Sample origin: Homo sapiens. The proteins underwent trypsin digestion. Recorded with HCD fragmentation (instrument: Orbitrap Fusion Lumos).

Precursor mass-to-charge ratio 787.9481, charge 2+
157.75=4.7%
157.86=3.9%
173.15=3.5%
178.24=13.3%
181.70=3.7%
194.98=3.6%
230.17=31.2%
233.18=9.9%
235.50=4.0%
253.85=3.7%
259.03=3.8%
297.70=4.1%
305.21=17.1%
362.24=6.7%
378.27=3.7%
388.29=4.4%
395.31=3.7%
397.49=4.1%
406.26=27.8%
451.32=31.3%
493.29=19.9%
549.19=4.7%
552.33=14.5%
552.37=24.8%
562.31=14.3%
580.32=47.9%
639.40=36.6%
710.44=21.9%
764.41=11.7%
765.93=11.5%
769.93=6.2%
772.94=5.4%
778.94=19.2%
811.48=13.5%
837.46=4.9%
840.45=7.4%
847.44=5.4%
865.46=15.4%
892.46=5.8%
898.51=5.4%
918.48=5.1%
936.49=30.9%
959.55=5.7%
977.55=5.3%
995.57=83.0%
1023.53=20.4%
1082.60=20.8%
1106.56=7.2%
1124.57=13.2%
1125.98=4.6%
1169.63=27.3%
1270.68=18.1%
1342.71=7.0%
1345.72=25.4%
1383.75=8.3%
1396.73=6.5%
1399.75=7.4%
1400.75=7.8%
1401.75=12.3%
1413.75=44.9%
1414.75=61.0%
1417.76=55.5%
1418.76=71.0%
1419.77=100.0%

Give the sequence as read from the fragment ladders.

Precursor (2+) at m/z 787.9481: neutral mass 1573.882 Da.

y series, C-terminal residue first, counted from water plus a proton (19.018):
y1 451.32: +432.30 = K(+304.21)
y2 552.37: +101.05 = T
y3 639.40: +87.03 = S
y4 710.44: +71.04 = A
y5 811.48: +101.04 = T
y6 898.51: +87.03 = S
y7 995.57: +97.06 = P
y8 1082.60: +87.03 = S
y9 1169.63: +87.03 = S
Between the last y ion and the whole peptide (MH+): 405.26 = T with the terminal +304.21

The b ions, taken from the N-terminus, build up from a proton (1.007):
b1 406.26: +405.25 = T with the terminal +304.21
b2 493.29: +87.03 = S
b3 580.32: +87.03 = S
b5 764.41: +184.09 = maybe P + S; order not shown
b6 865.46: +101.05 = T
b7 936.49: +71.03 = A
b8 1023.53: +87.04 = S
b9 1124.57: +101.04 = T
Step from the final b ion to the whole peptide (MH+ - H2O): 432.31 = K(+304.21)

Sequence matched: (+304.21)-TSSPSTASTK(+304.21) (theoretical mass 1573.881 Da).

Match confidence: 0.99
Peak labels: cleaved tag 305.21 | a1 378.27 | b1 406.26 | y1 451.32 | b2 493.29 | a3 552.33 | y2 552.37 | b3-H2O 562.31 | b3 580.32 | y3 639.40 | y4 710.44 | b5 764.41 | parent-H2O²⁺ 778.94 | y5 811.48 | a6 837.46 | b6-H2O 847.44 | b6 865.46 | y6 898.51 | b7-H2O 918.48 | b7 936.49 | y7-H2O 977.55 | y7 995.57 | b8 1023.53 | y8 1082.60 | b9-H2O 1106.56 | b9 1124.57 | y9 1169.63